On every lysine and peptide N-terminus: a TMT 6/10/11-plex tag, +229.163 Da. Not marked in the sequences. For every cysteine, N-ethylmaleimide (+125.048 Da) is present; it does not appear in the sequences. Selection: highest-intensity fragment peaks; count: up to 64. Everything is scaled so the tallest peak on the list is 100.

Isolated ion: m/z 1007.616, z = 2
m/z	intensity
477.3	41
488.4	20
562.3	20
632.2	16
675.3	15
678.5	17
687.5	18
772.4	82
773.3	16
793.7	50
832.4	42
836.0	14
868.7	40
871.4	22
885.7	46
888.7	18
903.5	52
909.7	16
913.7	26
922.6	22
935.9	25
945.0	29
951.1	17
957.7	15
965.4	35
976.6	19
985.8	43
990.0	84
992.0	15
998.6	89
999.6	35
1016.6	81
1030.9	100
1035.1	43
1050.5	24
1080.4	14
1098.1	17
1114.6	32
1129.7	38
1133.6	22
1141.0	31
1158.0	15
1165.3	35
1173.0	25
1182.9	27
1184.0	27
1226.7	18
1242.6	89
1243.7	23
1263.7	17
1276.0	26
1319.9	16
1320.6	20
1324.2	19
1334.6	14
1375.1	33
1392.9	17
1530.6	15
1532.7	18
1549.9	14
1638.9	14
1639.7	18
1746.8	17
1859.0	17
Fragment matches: {"y2": 477.3, "y4": 675.3, "y5": 772.4, "y6": 885.7, "y9": 1182.9, "b4": 832.4, "b5": 903.5, "b6": 1016.6, "b7": 1129.7, "b8": 1242.6, "b12": 1638.9, "y11-NH3": 1392.9, "y5 13C": 773.3, "b8 13C": 1243.7}
Ranking:
- FCNLALLLPVVTK, probability 99%
PTMs: only the fixed ones
Chemical formula: C90[13C]8H162N18[15N]2O22S
Calculated mass: 2013.2102 Da
Bond coverage: 8 of 12
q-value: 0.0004
Measured neutral mass: 2013.217 Da

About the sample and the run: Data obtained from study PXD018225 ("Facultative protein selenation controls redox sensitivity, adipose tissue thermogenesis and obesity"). The sample is from Mus musculus. Proteins were digested with trypsin. The peptide ions were fragmented by CID; the mass spectrometer was LTQ Orbitrap Velos. Fragment m/z values are accurate only to about 0.5.